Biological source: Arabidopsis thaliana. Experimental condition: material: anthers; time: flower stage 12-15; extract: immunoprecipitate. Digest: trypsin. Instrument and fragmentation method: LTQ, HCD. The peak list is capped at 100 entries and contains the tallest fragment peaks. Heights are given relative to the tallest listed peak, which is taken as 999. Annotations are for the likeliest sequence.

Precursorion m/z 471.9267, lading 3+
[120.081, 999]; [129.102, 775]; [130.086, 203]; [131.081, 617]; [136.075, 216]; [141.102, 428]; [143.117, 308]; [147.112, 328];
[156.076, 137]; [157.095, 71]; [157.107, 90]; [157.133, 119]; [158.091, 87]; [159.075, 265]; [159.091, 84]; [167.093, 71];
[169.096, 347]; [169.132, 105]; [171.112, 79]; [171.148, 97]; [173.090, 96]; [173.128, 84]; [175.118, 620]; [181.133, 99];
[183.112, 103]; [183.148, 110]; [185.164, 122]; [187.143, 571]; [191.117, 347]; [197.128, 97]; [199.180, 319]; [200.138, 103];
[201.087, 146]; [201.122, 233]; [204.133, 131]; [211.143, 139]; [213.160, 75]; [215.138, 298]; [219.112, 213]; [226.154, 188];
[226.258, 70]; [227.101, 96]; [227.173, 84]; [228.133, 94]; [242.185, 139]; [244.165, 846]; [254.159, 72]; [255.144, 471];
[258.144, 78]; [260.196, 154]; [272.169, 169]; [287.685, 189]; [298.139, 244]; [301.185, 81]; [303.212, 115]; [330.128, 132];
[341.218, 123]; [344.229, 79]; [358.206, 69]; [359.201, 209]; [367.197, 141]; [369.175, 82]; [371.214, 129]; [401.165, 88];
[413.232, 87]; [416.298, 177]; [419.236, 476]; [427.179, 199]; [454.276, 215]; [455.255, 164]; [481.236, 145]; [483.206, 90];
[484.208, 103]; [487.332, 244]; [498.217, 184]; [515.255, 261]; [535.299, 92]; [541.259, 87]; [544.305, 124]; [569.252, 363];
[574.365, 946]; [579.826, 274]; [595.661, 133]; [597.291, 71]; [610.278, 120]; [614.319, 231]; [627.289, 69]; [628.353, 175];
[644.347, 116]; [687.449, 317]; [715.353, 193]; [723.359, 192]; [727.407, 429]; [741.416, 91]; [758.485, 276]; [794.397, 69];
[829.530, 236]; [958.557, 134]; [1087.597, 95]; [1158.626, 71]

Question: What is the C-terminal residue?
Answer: Arginine, written R.

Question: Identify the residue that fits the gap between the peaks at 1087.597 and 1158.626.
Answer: Here the gap is 71.029, a match for alanine (A) with its residue mass of 71.037.

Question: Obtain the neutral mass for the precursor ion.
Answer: M = (m/z − 1.00728) × 3 = 1412.758 Da.

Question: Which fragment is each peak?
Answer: 131.081 (a2) | 157.107 (y1-H2O) | 158.091 (y1-NH3) | 159.075 (b2) | 175.118 (y1) | 200.138 (y3-NH3++) | 228.133 (a3) | 287.685 (y5++) | 298.139 (internal PAE) | 303.212 (y2) | 330.128 (internal AEE) | 344.229 (y6++) | 369.175 (internal APAE) | 401.165 (internal AEEA) | 416.298 (y3) | 419.236 (y12+++) | 427.179 (internal PAEE) | 487.332 (y4) | 498.217 (internal PAEEA) | 535.299 (y10-H2O++) | 544.305 (y10++) | 569.252 (internal PAEEAA) | 574.365 (y5) | 579.826 (y11++) | 628.353 (y12++) | 687.449 (y6) | 758.485 (y7) | 829.530 (y8) | 958.557 (y9) | 1087.597 (y10) | 1158.626 (y11)

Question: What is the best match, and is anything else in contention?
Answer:
1. SAPAEEAAISALKR (prob. 0.99)